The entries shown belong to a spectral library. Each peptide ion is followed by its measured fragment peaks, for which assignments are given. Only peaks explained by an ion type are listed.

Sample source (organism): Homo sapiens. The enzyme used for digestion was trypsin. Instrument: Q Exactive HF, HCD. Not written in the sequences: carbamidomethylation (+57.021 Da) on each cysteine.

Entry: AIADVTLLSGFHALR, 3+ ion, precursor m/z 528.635
157.134   100.0 <a2>; 787.422   58.5 <y7>; 900.503   54.2 <y8>; 185.129   37.0 <b2>; 120.081   33.4 <F immonium>; 187.145   21.4 <int TL-28>; 1013.594   20.0 <y9>; 700.383   16.9 <y6>; 1114.629   13.8 <y10>; 175.119   13.8 <y1>
187.108   13.5 <int DV-28>; 359.240   10.7 <y3>; 215.138   10.6 <int TL>; 496.300   10.2 <y4>; 201.124   9.5 <int VT>; 298.139   9.1 <int DVT-18>; 183.112   8.7 <int VT-18>; 199.181   7.2 <int LL-28>; 286.140   7.2 <int ADV>; 316.149   6.0 <int DVT>
387.187   6.0 <int ADVT>; 643.365   5.9 <y5>; 215.103   5.2 <int DV>; 300.155   5.1 <int IAD>; 770.385   5.1 <y7-17>; 197.129   5.0 <int TL-18>; 883.472   4.8 <y8-17>; 288.202   4.8 <y2>; 227.176   4.0 <int LL>
Estimated probability: 99%

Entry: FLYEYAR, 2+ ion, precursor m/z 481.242
120.081   100.0 <F immonium>; 701.325   68.6 <y5>; 233.165   48.7 <a2>; 136.076   21.9 <Y immonium>; 409.219   21.0 <y3>; 175.119   18.0 <y1>; 538.262   18.0 <y4>; 293.113   13.5 <int YE>; 814.404   11.9 <y6>; 265.118   8.7 <int YE-28>
261.160   7.3 <b2>; 392.193   7.2 <y3-17>; 229.130   6.8 <y2-17>; 158.092   5.2 <y1-17>; 235.107   3.8 <int YA>; 684.301   3.7 <y5-17>; 246.155   3.1 <y2>; 456.176   3.0 <int YEY>; 207.114   2.5 <int YA-28>; 520.254   2.3 <y4-18>
Estimated probability: 99%